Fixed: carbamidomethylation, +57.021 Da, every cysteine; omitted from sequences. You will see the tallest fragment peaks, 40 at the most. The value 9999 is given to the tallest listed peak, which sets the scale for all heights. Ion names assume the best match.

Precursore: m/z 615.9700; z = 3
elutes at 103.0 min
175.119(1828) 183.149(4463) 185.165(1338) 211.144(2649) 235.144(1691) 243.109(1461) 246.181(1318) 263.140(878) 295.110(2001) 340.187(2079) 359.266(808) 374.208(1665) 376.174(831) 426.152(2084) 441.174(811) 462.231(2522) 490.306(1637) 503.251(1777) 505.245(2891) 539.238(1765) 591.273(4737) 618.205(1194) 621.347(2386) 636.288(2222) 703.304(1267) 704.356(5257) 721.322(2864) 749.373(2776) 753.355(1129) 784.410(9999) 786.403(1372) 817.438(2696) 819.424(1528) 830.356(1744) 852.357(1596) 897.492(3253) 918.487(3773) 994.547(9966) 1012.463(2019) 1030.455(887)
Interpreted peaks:
- 784.41: y6+
- 994.55: y8+
- 183.15: PI-CO internal
- 897.49: y7+
- 505.25: b4+
- 721.32: b6+
- 749.37: PIYMML internal
- 211.14: PI internal
- 621.35: y5+
- 636.29: PIYMM internal
- 426.15: YMM internal
- 295.11: YM internal
- 539.24: IYMM internal
- 235.14: a2+
- 374.21: PIY internal
- 490.31: y4+
- 852.36: b7+
- 243.11: NQ internal
- 246.18: y2+
- 703.30: b6-H2O+
- 263.14: b2+
- 376.17: MML internal
- 359.27: y3+
Peptide matches:
1. YVNQSEMPIYMMLVK, 99%
PTMs: none
Precursor mass error: +0.4 ppm
Observed mass: 1844.888 Da

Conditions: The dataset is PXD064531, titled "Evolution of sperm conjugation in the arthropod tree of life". The study traces how sperm conjugation evolved across arthropods and uses comparative proteomics of spermatostyles (sperm conjugate structures) from true bugs to test for molecular convergence with beetles. Spermatostyles pooled from several males were prepared in two replicate samples per species, each split into four gel slices. The sample: organism: Cuerna striata; material: spermatostyles (pooled from several males); extract: SDS-PAGE gel slice, in-gel tryptic digest; fraction: gel slice 3. Protease: trypsin. Instrument = Orbitrap Fusion Lumos.